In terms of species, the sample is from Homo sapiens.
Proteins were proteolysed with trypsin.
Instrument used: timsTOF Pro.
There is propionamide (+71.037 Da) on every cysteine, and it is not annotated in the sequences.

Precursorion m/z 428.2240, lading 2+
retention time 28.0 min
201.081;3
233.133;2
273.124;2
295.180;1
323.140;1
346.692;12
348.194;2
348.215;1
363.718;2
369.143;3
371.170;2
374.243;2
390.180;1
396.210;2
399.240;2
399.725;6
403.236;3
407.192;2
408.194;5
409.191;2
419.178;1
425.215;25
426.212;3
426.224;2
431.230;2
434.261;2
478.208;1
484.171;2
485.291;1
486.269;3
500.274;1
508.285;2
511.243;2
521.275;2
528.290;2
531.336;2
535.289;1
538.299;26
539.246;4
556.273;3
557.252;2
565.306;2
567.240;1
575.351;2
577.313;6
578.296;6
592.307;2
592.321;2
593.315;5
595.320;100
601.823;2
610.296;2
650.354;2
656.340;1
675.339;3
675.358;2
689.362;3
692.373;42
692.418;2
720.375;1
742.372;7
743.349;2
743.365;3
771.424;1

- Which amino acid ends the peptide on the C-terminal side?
  Arginine [R].

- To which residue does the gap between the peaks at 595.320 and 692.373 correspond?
  gap=97.053; residue=proline (P); residue mass=97.053

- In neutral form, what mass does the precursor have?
  Mass (neutral) 854.433 Da, computed as (m/z − 1.00728) × 2.

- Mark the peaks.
  y3: 425.215
y4: 538.299
y5: 595.320
y6: 692.373
y6^2: 346.692
b4: 431.230
y4-17: 521.275
y5-18: 577.313
y5-17: 578.296
a4: 403.236

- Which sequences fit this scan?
  - YPGLYSR (confidence 90%)

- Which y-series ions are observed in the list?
  y3, y4, y5 and y6.

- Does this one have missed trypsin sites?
  The peptide contains none.

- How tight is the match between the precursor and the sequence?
  The deviation from the calculated m/z of 428.2216 is +5.6 ppm.

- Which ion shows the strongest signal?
  The annotation at m/z 595.320 is y5, which stands for the last 5 residues (GLYSR), charge 1+.